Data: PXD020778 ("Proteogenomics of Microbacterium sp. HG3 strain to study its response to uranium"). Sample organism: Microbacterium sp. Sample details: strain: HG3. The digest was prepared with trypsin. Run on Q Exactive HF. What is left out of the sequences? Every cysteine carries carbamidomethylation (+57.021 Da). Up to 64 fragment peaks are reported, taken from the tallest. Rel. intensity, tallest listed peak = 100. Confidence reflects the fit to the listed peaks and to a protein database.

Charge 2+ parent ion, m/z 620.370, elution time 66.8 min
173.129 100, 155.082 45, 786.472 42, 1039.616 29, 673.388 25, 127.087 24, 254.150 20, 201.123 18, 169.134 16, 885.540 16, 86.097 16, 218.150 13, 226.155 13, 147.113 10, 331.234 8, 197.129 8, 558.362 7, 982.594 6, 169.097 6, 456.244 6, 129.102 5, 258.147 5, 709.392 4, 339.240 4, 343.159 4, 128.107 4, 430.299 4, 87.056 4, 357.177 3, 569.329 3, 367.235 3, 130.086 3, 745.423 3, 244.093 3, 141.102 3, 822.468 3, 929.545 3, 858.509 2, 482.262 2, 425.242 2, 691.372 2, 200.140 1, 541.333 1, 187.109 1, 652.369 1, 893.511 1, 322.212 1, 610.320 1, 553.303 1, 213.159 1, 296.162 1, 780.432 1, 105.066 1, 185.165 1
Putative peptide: SIGPVLDQVIAK (99%)
Modified residues: none | Bonds covered: 10 of 11 | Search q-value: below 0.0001
What each peak is:
147.113: y1 +K
218.150: y2 +A
331.234: y3 +I
430.299: y4 +V
558.362: y5 +Q
673.388: y6 +D
786.472: y7 +L
885.540: y8 +V
982.594: y9 +P
1039.616: y10 +G
201.123: b2 +SI
258.147: b3 +G
129.102: y1-H2O
130.086: y1-NH3
200.140: y2-H2O
541.333: y5-NH3
173.129: a2
127.087: GP-CO internal
155.082: GP internal
169.134: PV-CO internal
185.165: VL-CO internal
197.129: PV internal
213.159: VL internal
244.093: DQ internal
254.150: GPV internal
343.159: DQV internal
357.177: LDQ internal
367.235: IGPV internal
425.242: PVLD internal
456.244: VLDQ internal
652.369: PVLDQV internal
86.097: immonium L/I